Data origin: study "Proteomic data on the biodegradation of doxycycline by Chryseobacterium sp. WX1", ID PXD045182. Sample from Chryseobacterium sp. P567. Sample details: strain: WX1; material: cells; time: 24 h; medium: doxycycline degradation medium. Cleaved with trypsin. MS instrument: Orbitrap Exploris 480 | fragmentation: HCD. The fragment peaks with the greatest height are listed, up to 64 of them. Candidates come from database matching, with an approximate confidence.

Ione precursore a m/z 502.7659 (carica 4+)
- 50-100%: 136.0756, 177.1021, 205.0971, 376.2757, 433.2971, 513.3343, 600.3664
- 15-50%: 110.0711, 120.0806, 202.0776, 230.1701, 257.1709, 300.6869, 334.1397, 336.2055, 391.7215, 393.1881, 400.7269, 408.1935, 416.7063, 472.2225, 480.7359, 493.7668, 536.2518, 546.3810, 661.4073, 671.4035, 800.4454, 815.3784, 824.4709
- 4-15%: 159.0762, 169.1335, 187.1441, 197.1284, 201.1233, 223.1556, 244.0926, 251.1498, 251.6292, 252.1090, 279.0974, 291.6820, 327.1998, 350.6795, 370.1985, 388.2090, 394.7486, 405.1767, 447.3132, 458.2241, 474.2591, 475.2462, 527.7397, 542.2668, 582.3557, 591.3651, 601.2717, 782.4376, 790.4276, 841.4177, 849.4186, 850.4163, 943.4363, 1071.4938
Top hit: HIHNPTDQQIYDLGK[TMT6plex] (uncertain, 50%) / HLHNPTDQQIYDLGK[TMT6plex] (uncertain, 50%)
Precursor neutral mass: 2007.034 Da
Ion assignments, taking the likeliest candidate:
* 110.0711 = immonium H
* 136.0756 = immonium Y
* 223.1556 = a2
* 230.1701 = intact tag
* 251.1498 = b2
* 251.6292 = b4++
* 350.6795 = b6++
* 370.1985 = b3-H2O
* 376.2757 = y1
* 388.2090 = b3
* 408.1935 = b7++
* 433.2971 = y2
* 472.2225 = b8++
* 527.7397 = b9-NH3++
* 536.2518 = b9++
* 546.3810 = y3
* 661.4073 = y4
* 815.3784 = b7
* 824.4709 = y5
* 943.4363 = b8
* 1071.4938 = b9